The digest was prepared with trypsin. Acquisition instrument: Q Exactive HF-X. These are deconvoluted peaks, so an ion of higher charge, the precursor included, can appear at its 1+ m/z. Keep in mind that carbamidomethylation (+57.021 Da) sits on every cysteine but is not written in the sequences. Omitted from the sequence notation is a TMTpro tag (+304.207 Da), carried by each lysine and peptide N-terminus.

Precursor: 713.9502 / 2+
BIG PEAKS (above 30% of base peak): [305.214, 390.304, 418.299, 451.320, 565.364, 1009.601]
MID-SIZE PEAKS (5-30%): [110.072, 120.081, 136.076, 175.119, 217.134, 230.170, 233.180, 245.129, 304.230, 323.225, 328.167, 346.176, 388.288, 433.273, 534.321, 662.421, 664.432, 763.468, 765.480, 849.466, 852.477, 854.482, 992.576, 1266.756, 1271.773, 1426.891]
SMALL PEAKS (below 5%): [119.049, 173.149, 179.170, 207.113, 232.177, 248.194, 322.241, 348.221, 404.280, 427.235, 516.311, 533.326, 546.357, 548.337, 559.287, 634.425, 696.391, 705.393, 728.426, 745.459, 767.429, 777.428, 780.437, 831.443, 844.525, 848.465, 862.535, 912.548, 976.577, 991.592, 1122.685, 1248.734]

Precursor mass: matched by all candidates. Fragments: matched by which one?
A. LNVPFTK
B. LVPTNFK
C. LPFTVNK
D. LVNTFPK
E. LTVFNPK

Final answer: C, LPFTVNK. The matched b and y ions number 4 for A, 4 for B, 11 for C, 4 for D and 6 for E.

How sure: 0.99
Assigned peaks:
mz,ion
418.299,b1
1009.601,y6
305.214,tag ion
390.304,a1
565.364,y2
451.320,y1
1426.891,prec
120.081,imm. F
765.480,y4
664.432,y3
662.421,b3
763.468,b4
992.576,y6-NH3
346.176,int. PFT
328.167,int. PFT-H2O
245.129,int. PF
217.134,int. PF-CO
912.548,y5
862.535,b5
548.337,y2-NH3
634.425,a3
976.577,b6
991.592,y6-H2O
844.525,b5-H2O
745.459,b4-H2O
559.287,int. PFTVN